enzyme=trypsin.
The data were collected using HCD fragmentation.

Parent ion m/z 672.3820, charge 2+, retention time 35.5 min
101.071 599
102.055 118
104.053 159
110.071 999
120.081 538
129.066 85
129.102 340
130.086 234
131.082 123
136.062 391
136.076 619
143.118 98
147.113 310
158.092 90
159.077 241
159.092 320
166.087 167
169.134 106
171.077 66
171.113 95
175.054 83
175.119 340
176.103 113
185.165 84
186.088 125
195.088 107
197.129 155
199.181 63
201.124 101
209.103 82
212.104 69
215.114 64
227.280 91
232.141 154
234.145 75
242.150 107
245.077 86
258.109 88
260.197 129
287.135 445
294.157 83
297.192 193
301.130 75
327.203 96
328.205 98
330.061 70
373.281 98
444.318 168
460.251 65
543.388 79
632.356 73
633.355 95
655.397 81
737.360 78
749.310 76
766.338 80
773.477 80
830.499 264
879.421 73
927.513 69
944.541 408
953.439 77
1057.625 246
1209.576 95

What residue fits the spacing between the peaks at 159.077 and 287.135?
Taking the difference yields 128.058, in agreement with glutamine (Q), residue mass 128.059.

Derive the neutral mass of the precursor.
It comes to 1342.749 Da, via (m/z − 1.00728) × 2.

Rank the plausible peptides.
1) TGQLNGTEVALLK [99%]

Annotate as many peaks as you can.
101.071 = imm Q | 102.055 = imm E | 129.102 = y(1)-H2O | 130.086 = y(1)-NH3 | 131.082 = a(2) | 147.113 = y(1) | 159.077 = b(2) | 260.197 = y(2) | 287.135 = b(3) | 328.205 = y(6)-NH3²⁺ | 373.281 = y(3) | 444.318 = y(4) | 543.388 = y(5) | 655.397 = y(6)-NH3 | 773.477 = y(7) | 830.499 = y(8) | 927.513 = y(9)-NH3 | 944.541 = y(9) | 1057.625 = y(10)

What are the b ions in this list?
b2 and b3.

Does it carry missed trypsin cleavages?
None present.

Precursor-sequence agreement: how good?
The m/z should be 672.3801 in theory, so the error is +2.8 ppm.

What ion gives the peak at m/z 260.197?
The signal at m/z 260.197 corresponds to y(2), namely the last 2 residues (LK), charge 1+.